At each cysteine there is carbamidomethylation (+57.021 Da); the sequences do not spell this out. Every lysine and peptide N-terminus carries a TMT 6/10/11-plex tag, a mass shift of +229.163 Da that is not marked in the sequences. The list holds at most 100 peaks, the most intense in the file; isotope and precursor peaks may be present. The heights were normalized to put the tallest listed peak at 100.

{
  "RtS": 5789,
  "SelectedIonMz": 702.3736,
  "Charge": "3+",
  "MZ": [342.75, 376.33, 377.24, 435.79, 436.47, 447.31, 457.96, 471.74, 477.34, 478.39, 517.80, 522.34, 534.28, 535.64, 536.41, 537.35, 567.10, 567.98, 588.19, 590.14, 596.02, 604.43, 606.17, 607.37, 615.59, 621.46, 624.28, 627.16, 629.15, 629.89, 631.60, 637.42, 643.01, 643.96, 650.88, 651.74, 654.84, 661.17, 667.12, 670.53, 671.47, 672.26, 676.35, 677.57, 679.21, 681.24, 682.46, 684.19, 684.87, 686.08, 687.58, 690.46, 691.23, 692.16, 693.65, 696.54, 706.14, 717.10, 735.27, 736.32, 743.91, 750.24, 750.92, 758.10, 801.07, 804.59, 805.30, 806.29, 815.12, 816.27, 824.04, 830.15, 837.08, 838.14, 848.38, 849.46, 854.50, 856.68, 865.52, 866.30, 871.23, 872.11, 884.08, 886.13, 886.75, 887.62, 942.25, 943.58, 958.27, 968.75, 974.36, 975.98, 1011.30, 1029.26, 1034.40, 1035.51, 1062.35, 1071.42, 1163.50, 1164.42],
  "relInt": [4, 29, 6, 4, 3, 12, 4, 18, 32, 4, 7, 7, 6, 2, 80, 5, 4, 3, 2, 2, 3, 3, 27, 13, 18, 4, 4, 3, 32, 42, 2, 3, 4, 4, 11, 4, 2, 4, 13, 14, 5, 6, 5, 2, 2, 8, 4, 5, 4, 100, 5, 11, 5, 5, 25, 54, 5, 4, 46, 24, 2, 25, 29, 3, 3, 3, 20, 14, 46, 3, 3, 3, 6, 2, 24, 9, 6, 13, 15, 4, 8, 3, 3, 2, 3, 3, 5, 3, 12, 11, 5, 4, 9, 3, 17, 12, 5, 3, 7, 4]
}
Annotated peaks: 376.33 is y1 | 377.24 is y1 13C | 471.74 is b6 2+ | 477.34 is y2 | 478.39 is y2 13C | 536.41 is b7 2+ | 606.17 is y3 | 607.37 is y3 13C | 629.15 is b8 2+ | 650.88 is y8 2+ | 686.08 is b9 2+ | 696.54 is p-H2O 3+ | 706.14 is b4 | 735.27 is y4 | 736.32 is y4 13C | 750.24 is b10 2+ | 805.30 is b5 | 815.12 is b11 2+ | 848.38 is y5 | 849.46 is y5 13C | 865.52 is b12 2+ | 942.25 is b6 | 1034.40 is y6 | 1035.51 is y6 13C | 1071.42 is b7 | 1163.50 is y7 | 1164.42 is y7 13C
Peptide: SFQNVHEWLEETK (confident)
Elemental formula: C90[13C]8H147N21[15N]2O28; Monoisotopic mass: 2104.0995 Da; Explained intensity: 59%; Bonds covered: 9 of 12; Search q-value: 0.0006; Protein: Ras-related protein Rab-39B (Rab39b, Q8BHC1); Residues: 96-108; Taxon: Mus musculus; Neutral mass: 2104.099 Da; Residues the ladder does not order: S1-N4

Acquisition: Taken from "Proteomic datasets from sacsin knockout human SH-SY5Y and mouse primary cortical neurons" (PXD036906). Sample: Mus musculus. The study asks how loss of sacsin, the protein mutated in the inherited cerebellar ataxia ARSACS, causes cellular deficits. Sacsin knockout and wild type human SH-SY5Y cells and mouse primary cortical neurons were profiled by proteome, phosphoproteome, kinome and surfaceome analyses. The single run here is a TMT-multiplexed primary neuron proteome search result that combines both genotypes. Protein cleavage by trypsin. Fragmentation = CID. Fragment masses are of low resolution, good to about 0.5 m/z.